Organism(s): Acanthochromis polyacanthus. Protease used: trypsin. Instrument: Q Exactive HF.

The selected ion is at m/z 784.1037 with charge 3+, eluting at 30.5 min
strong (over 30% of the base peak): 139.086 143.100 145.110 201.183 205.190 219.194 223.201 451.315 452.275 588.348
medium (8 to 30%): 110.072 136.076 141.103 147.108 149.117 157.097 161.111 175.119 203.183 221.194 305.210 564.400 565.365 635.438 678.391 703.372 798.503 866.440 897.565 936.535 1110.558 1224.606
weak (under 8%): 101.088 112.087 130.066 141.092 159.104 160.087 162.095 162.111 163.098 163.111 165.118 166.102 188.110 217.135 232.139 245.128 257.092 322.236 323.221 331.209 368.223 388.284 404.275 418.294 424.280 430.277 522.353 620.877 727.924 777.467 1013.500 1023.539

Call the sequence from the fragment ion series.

Precursor record: m/z 784.1037 | charge 3+ | neutral mass 2349.289 Da.

Reading from the C-terminal end, the y series starts at water plus a proton (19.018):
y1 175.119: +156.101 = R
y2 232.139: +57.020 = G
y3 331.209: +99.070 = V
y4 430.277: +99.068 = V
y6 588.348: +158.071 = a gap consistent with A + S, or G + T
y7 703.372: +115.024 = D
y8 866.440: +163.068 = Y
y9 1013.500: +147.060 = F
y10 1110.558: +97.058 = P
y11 1224.606: +114.048 = N
Interval from the last y ion to the full peptide (MH+): 1125.69 = an unassigned stretch

b ladder as read from the N-terminus, with a proton (1.007) as the base:
b1 452.275: +451.268 = F with the terminal +304.21
b2 565.365: +113.090 = L/I

b 565.365 plus y 1224.606 differs from the neutral mass plus two protons by 561.33 = a gap consistent with E + K(+304.21)

Combined: [+304.2054]-FL<561.33>NPFYD<158.071>VVGR. These steps give only the mass of each gap. Mass does not tell L from I, so L stands for either.

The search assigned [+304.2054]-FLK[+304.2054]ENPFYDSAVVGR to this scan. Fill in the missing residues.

- K[+304.2054]E: calculated 561.343, observed 561.33
- SA: calculated 158.069, observed 158.071
Total: 2349.294 Da calculated, 2349.289 Da from the precursor.

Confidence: 99%
Fragment assignments:
112.087 → Imm-R-NH3
136.076 → Imm-Y
175.119 → y(1)+
232.139 → y(2)+
305.210 → intact tag
331.209 → y(3)+
424.280 → a(1)+
430.277 → y(4)+
452.275 → b(1)+
565.365 → b(2)+
588.348 → y(6)+
620.877 → b(5)++
703.372 → y(7)+
866.440 → y(8)+
1013.500 → y(9)+
1110.558 → y(10)+
1224.606 → y(11)+